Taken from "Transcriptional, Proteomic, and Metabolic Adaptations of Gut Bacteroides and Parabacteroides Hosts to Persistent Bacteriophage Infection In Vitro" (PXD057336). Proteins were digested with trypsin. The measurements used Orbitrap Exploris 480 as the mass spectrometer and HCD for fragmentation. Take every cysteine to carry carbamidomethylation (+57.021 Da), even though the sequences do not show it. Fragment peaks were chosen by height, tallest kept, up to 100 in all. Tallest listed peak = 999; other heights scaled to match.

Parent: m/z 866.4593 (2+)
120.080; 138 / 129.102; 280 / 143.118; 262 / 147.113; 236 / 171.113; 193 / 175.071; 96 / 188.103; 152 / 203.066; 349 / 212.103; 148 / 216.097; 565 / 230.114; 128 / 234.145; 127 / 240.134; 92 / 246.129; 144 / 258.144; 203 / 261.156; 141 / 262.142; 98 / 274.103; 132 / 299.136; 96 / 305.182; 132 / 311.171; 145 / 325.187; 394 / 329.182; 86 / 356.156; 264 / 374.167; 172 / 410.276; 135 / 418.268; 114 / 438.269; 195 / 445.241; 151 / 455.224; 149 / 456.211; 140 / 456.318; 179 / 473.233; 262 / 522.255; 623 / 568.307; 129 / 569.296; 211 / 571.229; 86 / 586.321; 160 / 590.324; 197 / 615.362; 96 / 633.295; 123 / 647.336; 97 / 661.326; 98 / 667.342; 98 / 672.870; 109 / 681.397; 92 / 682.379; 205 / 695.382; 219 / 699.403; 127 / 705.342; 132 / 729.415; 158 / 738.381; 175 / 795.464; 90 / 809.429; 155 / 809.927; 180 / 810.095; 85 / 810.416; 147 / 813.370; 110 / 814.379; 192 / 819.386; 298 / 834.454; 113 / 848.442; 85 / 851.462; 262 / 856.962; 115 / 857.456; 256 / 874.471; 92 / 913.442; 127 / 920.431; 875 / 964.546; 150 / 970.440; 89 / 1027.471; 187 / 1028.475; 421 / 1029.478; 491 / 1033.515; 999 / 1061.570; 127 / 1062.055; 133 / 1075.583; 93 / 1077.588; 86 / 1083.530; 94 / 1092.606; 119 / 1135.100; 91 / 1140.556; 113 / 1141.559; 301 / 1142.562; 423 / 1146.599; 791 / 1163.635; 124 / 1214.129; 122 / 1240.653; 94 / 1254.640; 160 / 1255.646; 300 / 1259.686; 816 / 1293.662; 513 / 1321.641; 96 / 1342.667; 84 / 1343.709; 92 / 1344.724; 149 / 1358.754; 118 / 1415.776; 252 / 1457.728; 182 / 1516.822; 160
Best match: NTTGVLLLTNDGDLASK (99%)
Mods: none | Formula: C73H126N20O28 | Calculated mass: 1730.9050 Da | Precursor mass error: -0.6 ppm | Bond coverage: 13 of 16 | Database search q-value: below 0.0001
Marked peaks:
* 129.102 = y1-H2O
* 147.113 = y1
* 188.103 = a2
* 216.097 = b2
* 234.145 = y2
* 240.134 = TGV-H2O internal
* 258.144 = TGV internal
* 299.136 = b3-H2O
* 305.182 = y3
* 311.171 = LTN-H2O internal
* 329.182 = LTN internal
* 356.156 = b4-H2O
* 374.167 = b4
* 418.268 = y4
* 445.241 = a5
* 455.224 = b5-H2O
* 456.211 = b5-NH3
* 473.233 = b5
* 568.307 = b6-H2O
* 569.296 = b6-NH3
* 586.321 = b6
* 681.397 = b7-H2O
* 682.379 = b7-NH3
* 699.403 = b7
* 705.342 = y7
* 795.464 = b8-NH3
* 819.386 = y8
* 857.456 = p-H2O^2
* 920.431 = y9
* 1033.515 = y10
* 1146.599 = y11
* 1259.686 = y12
* 1358.754 = y13
* 1415.776 = y14
* 1516.822 = y15
Likely interfering peptide: IPNLPIICDPSHIGGK, charge 2, m/z 865.97; its peaks: y3 261.156, b3 325.187, b4 438.269, y7 695.382, y8 810.416, y9 970.440, y10 1083.530, y12 1293.662